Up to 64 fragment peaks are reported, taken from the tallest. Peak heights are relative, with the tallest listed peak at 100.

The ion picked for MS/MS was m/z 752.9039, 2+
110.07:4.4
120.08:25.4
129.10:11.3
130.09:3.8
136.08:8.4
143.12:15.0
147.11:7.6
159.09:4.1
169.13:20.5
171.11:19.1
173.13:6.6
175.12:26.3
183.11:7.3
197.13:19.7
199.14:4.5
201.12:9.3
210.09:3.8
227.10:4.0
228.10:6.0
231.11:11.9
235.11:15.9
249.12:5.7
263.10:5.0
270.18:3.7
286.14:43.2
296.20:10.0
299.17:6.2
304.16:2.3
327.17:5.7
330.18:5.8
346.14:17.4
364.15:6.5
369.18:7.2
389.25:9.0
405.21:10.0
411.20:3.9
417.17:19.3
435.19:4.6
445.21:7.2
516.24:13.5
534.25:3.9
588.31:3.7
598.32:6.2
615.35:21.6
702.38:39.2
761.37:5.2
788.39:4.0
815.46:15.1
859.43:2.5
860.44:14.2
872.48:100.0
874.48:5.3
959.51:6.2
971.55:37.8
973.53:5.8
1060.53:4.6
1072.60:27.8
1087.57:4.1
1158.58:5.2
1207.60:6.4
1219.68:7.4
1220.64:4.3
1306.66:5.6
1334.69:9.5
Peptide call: VADFTVGLSPETLR 99%
Modifications: none
Precursor error: -0.0 ppm
Bonds covered: 10 of 13
From protein: Riboflavin synthase (LOC100809163, A0A0R0HH51)
Precursor neutral mass: 1503.793 Da
Order not shown by the fragments: V1-A2, P10-E11, T12-L13
Peak identities: {"imm(F)": 120.08, "a2": 143.12, "b2": 171.11, "internal TV-CO": 173.13, "y1": 175.12, "internal TV-H2O": 183.11, "internal TV": 201.12, "internal PE": 227.10, "internal FT-H2O": 231.11, "internal DF-CO": 235.11, "internal FT": 249.12, "internal DF": 263.10, "internal VGL": 270.18, "b3": 286.14, "internal DFT-H2O": 346.14, "internal DFT": 364.15, "y3": 389.25, "internal FTVG": 405.21, "internal ADFT": 435.19, "b5-H2O": 516.24, "b5": 534.25, "y5-NH3": 598.32, "y5": 615.35, "y6": 702.38, "y7": 815.46, "y8": 872.48, "y9": 971.55, "y10": 1072.60, "y11": 1219.68, "y12": 1334.69}

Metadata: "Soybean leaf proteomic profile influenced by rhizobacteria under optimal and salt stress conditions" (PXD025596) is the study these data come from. Sample organism: Glycine max. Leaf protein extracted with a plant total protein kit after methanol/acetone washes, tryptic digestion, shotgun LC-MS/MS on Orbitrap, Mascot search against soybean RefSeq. Recorded for this sample: material: leaf; setting: growth chamber, vermiculite; time: 28 days after planting. The protease used was trypsin. The mass spectrometer used for acquisition was Q Exactive HF.